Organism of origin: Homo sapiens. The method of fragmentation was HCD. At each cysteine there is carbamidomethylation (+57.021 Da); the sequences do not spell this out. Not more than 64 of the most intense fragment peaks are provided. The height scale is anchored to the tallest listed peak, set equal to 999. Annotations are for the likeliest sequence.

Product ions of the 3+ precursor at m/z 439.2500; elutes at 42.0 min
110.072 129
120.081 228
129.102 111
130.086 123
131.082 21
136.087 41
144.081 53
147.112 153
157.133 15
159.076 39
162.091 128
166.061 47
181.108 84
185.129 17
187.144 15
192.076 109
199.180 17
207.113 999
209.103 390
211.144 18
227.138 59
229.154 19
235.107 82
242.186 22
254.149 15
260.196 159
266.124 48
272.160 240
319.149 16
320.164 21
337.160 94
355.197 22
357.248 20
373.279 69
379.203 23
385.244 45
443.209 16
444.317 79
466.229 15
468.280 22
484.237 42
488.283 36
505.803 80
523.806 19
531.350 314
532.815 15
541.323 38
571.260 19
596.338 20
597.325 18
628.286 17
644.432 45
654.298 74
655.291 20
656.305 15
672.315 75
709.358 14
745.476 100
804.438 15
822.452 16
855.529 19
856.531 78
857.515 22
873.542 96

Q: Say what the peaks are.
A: 147.11 y1 +K | 260.20 y2 +I | 373.28 y3 +L | 187.14 y3(2+) | 444.32 y4 +A | 531.35 y5 +S | 644.43 y6 +I | 745.48 y7 +T | 873.54 y8 +Q | 505.80 y9(2+) +H | 541.32 y10(2+) +A | 235.11 b2 +SF | 443.21 b4 +AH | 571.26 b5 +Q | 672.32 b6 +T | 129.10 y1-H2O | 130.09 y1-NH3 | 242.19 y2-H2O | 855.53 y8-H2O | 654.30 b6-H2O | 207.11 a2 | 131.08 int SA-CO | 157.13 int AL-CO | 159.08 int SA | 181.11 int AH-CO | 185.13 int AL | 209.10 int AH | 254.15 int ISA-H2O | 266.12 int HQ | 272.16 int ISA | 337.16 int AHQ | 385.24 int ISAL | 110.07 Imm-H | 120.08 Imm-F

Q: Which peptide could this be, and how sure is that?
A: SFAHQTISALIK
Est. probability: 99%